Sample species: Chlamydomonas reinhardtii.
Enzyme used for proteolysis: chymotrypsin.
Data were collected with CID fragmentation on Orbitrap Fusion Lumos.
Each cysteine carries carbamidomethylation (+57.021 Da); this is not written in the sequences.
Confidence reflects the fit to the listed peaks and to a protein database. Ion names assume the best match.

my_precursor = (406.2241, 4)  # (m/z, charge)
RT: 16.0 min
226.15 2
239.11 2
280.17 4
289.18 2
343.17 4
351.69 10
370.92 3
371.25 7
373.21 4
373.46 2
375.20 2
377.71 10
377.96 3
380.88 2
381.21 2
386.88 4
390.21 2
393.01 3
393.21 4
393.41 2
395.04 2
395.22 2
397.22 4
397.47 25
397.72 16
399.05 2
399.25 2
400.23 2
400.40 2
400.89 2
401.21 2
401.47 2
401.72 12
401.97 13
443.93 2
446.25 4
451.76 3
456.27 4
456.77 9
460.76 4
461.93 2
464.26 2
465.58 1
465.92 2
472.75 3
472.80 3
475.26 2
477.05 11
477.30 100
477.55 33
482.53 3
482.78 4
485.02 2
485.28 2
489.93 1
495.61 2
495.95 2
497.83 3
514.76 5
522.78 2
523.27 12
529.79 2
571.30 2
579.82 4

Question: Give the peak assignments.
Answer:
351.69 y5++
472.75 y7++ +LE
523.27 y8++ +T
579.82 y9++ +L
386.88 y9+++
461.93 y11+++ +PK
495.61 y12+++ +T
239.11 b2+ +HT
464.26 b4+ +PK
289.18 b5++ +L
460.76 b8++ +TLE
343.17 y5-NH3++
514.76 y8-NH3++
571.30 y9-NH3++
446.25 b4-H2O+
280.17 b5-H2O++
451.76 b8-H2O++
401.72 p-H2O++++
401.97 p-NH3++++
495.95 y12+++ 13C

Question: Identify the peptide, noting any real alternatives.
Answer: {"HTPKLTLEQRREN": "99%"}

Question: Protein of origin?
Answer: Large ribosomal subunit protein uL18 C-terminal eukaryotes domain-containing protein (CHLRE_14g621450v5, A8HP55), residues 268 to 280.